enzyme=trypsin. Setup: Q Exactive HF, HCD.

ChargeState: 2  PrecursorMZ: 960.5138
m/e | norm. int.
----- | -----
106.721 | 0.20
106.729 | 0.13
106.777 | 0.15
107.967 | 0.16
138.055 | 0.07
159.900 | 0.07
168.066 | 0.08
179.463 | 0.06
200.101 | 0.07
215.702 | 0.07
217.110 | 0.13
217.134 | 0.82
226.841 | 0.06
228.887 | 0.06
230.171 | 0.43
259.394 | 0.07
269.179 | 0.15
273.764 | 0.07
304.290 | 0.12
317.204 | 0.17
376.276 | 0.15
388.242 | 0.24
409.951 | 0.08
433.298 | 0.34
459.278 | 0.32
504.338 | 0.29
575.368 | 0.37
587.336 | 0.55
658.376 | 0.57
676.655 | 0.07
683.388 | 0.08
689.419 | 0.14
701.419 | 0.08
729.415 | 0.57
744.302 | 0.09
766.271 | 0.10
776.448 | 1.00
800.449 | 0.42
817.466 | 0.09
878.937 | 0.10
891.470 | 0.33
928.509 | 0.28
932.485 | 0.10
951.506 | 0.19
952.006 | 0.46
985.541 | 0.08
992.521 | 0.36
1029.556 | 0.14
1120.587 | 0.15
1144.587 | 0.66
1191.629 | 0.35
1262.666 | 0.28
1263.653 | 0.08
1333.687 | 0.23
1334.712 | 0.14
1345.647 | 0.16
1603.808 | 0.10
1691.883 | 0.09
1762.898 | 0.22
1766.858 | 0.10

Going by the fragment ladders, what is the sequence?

Precursor (2+) at m/z 960.5138: neutral mass 1919.013 Da.

Series: y; read from: C-terminus; start: water plus a proton (19.018):
y1 376.276: +357.258 = K(+229.16)
y2 433.298: +57.022 = G
y3 504.338: +71.040 = A
y4 575.368: +71.030 = A
y5 689.419: +114.051 = N
y6 776.448: +87.029 = S
y7 891.470: +115.022 = tentatively D
y8 992.521: +101.051 = T
y9 1120.587: +128.066 = Q
y10 1191.629: +71.042 = A
y11 1262.666: +71.037 = A
y12 1333.687: +71.021 = A
y 1603.808: +270.121 = a stretch of undetermined residues
Spacing between the final y ion and MH+: 316.21 = S with the terminal +229.16

The b series is read from the N-terminus and starts from a proton (1.007):
b1 317.204: +316.197 = S with the terminal +229.16
b2 388.242: +71.038 = A
b3 459.278: +71.036 = A
b4 587.336: +128.058 = Q
b5 658.376: +71.040 = A
b6 729.415: +71.039 = A
b7 800.449: +71.034 = A
b8 928.509: +128.060 = Q
b9 1029.556: +101.047 = T
b10 1144.587: +115.031 = tentatively D
b12 1345.647: +201.060 = possibly N + S (order not shown)

From these steps alone: [+229.1629]-SAAQAAAQT<115.031>SNAAGK[+229.1629].

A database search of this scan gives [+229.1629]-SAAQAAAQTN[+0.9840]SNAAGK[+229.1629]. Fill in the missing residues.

- N[+0.9840]: calculated 115.027, observed 115.031
Whole peptide: calculated 1919.011 Da, measured 1919.013.

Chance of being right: 0.99
Interpreted peaks: 230.17 = cleaved tag | 317.20 = b1 | 376.28 = y1 | 388.24 = b2 | 433.30 = y2 | 459.28 = b3 | 504.34 = y3 | 575.37 = y4 | 587.34 = b4 | 658.38 = b5 | 689.42 = y5 | 701.42 = a6 | 729.42 = b6 | 776.45 = y6 | 800.45 = b7 | 891.47 = y7 | 928.51 = b8 | 951.51 = p-H2O^2 | 952.01 = p-NH3^2 | 992.52 = y8 | 1029.56 = b9 | 1120.59 = y9 | 1144.59 = b10 | 1191.63 = y10 | 1262.67 = y11 | 1333.69 = y12 | 1345.65 = b12 | 1603.81 = y15